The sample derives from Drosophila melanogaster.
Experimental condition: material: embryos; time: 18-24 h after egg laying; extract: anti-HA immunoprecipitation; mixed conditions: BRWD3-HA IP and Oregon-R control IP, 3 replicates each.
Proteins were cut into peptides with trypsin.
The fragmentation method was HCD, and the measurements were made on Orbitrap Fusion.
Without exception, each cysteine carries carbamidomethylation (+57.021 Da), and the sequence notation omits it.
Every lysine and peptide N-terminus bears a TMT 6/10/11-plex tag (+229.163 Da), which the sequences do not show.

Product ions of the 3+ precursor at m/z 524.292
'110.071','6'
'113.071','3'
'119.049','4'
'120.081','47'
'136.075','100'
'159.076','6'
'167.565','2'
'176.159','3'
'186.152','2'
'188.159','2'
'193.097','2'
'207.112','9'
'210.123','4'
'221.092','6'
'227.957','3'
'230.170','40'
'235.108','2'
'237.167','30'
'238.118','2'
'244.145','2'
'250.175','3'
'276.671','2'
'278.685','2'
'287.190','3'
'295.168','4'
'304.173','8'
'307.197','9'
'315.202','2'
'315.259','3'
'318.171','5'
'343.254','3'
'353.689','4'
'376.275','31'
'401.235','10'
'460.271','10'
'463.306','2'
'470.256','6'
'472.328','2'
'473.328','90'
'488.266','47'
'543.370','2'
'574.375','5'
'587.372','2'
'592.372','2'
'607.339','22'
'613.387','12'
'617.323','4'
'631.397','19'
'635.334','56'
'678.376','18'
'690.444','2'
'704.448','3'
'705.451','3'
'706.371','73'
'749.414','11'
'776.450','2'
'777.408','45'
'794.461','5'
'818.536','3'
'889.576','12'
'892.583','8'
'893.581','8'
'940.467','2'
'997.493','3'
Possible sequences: {"GNSFAAYGTPK": "99%"}
Explained intensity: 86%
Bond coverage: 10 of 10
Identified fragments:
mz,ion
120.081,Imm-F
136.075,Imm-Y
159.076,internal GT
193.097,internal YG-CO
207.112,internal SF-CO
221.092,internal YG
230.170,tag ion
235.108,internal SF
237.167,y2 2+
278.685,y3-H2O 2+
287.190,b1
307.197,y4-H2O 2+
376.275,y1
401.235,b2
460.271,a3
470.256,b3-H2O
473.328,y2
488.266,b3
574.375,y3
607.339,a4
613.387,y4-H2O
617.323,b4-H2O
631.397,y4
635.334,b4
678.376,a5
706.371,b5
749.414,a6
776.450,y5-H2O
777.408,b6
794.461,y5
940.467,b7
997.493,b8